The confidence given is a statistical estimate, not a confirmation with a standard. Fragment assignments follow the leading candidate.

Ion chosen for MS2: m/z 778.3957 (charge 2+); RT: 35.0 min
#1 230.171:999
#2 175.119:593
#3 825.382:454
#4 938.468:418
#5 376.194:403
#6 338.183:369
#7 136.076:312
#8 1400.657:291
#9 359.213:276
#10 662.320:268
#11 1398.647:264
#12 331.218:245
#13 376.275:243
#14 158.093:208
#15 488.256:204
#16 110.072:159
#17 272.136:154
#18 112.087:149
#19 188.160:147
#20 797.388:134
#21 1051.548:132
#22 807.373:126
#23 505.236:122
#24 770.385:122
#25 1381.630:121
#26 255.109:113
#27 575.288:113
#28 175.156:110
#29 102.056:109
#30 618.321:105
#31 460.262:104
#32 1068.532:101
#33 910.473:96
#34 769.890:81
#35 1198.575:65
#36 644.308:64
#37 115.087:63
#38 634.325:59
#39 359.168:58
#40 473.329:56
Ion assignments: 175.119 y1 +R; 376.194 y3 +SN; 505.236 y4 +E; 618.321 y5 +L; 1068.532 y9; 359.213 b1 +[TMT6plex]-E; 488.256 b2 +E; 575.288 b3 +S; 662.320 b4 +S; 825.382 b5 +Y; 938.468 b6 +L; 1051.548 b7 +L; 158.093 y1-NH3; 272.136 y2-NH3; 359.168 y3-NH3; 644.308 b4-H2O; 807.373 b5-H2O; 331.218 a1; 460.262 a2; 634.325 a4; 797.388 a5; 910.473 a6; 102.056 E immonium; 112.087 R-NH3 immonium; 136.076 Y immonium; 230.171 intact tag
Likeliest peptide: [TMT6plex]-EESSYLLESNR (confidence 99%)
Formula: C63[13C]4H107N16[15N]O25
Explained intensity: 73%
Protein: Protein RUFY3 (Rufy3, Q9D394)
Protein positions: 318-328

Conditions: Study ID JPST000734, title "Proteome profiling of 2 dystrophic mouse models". Sample organism: Mus musculus. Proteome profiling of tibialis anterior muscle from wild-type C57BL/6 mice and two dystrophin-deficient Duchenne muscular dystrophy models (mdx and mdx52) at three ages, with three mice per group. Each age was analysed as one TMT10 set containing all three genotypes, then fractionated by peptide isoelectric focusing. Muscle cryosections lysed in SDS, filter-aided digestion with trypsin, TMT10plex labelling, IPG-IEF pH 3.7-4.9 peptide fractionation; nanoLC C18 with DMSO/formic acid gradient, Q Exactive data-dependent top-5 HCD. Recorded for this sample: strain: C57BL/6 background; material: tibialis anterior muscle; health: mixed: healthy and Duchenne muscular dystrophy models; multiplexed genotypes: wild type, mdx, mdx52 (3 mice each); fraction: IEF fraction 28. The proteins had been digested by trypsin. Fragmentation was carried out by HCD, with Q Exactive as the instrument.